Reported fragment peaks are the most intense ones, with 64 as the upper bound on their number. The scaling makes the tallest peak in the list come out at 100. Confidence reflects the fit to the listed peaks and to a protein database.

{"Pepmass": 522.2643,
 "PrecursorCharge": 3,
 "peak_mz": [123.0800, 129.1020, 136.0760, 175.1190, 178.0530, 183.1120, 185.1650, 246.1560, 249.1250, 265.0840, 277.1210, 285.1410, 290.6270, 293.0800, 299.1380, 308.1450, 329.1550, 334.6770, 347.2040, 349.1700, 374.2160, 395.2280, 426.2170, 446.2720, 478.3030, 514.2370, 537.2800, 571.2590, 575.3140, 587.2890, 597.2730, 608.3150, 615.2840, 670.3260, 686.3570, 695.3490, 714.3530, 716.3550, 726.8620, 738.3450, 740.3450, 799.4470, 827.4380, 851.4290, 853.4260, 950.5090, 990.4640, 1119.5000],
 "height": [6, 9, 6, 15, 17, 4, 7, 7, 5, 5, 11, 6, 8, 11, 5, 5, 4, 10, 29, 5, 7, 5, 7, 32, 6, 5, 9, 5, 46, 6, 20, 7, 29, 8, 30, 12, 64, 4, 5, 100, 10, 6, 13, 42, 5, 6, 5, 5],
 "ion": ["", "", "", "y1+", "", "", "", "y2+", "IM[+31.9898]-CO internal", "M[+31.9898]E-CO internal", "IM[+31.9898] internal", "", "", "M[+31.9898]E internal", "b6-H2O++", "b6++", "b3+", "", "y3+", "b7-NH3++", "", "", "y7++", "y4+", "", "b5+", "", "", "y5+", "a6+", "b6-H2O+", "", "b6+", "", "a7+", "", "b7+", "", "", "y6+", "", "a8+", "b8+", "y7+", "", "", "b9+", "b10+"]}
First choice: GRDQGTVIM[+31.9898]EVTAR - 90%
Mods: dioxidation on M9; Share of listed intensity explained: 76%; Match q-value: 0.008

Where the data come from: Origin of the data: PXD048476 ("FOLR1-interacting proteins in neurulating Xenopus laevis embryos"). Organism: Xenopus laevis. The protease here was trypsin. MS/MS acquired on Q Exactive.